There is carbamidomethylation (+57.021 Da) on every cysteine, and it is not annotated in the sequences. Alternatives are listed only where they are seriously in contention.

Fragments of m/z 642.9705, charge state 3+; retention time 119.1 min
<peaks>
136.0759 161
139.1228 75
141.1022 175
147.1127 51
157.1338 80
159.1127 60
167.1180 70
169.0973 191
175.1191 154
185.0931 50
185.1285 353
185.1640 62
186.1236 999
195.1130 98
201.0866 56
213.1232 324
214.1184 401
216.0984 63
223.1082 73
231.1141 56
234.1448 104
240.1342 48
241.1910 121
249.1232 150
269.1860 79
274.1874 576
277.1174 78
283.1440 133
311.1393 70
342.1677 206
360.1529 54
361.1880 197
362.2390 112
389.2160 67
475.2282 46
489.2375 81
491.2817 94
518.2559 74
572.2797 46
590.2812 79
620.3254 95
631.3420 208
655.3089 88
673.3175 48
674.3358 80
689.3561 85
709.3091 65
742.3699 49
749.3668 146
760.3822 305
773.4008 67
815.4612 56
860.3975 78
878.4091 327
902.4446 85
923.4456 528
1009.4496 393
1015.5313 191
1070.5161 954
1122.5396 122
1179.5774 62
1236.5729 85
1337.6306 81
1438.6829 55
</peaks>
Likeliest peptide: (+42.01)-VAEFTTNLMEEEEKSK, probable, 85%
Mass error: -1.6 ppm; Backbone bonds with an ion: 14 of 15; Protein: Myosin-9 (Myh9, Q8VDD5); Protein's organism: Mus musculus
Fragment matches: 147.1127 = y1, 234.1448 = y2, 362.2390 = y3, 491.2817 = y4, 620.3254 = y5, 749.3668 = y6, 878.4091 = y7, 1009.4496 = y8, 1122.5396 = y9, 1236.5729 = y10, 1337.6306 = y11, 1438.6829 = y12, 213.1232 = b2, 342.1677 = b3, 489.2375 = b4, 590.2812 = b5, 860.3975 = y7-H2O, 195.1130 = b2-H2O, 673.3175 = b6-H2O, 185.1285 = a2

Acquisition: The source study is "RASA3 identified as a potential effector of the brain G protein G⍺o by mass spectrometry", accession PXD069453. The sample is from Mus musculus. The study asks whether activated Gαo directly binds effector proteins in the brain. Gαo complexes were immunopurified from mouse brain lysates pretreated with GDP or GTPγS, with control IgG immunoprecipitations as negative controls, in triplicate, and analysed by LC-MS/MS to find proteins enriched with active Gαo. Experimental condition: material: whole brain lysate immunoprecipitate; treatment: control IgG IP; extract: gel plug in-gel tryptic digest. The digest was prepared with trypsin. MS/MS acquired on Q Exactive Plus.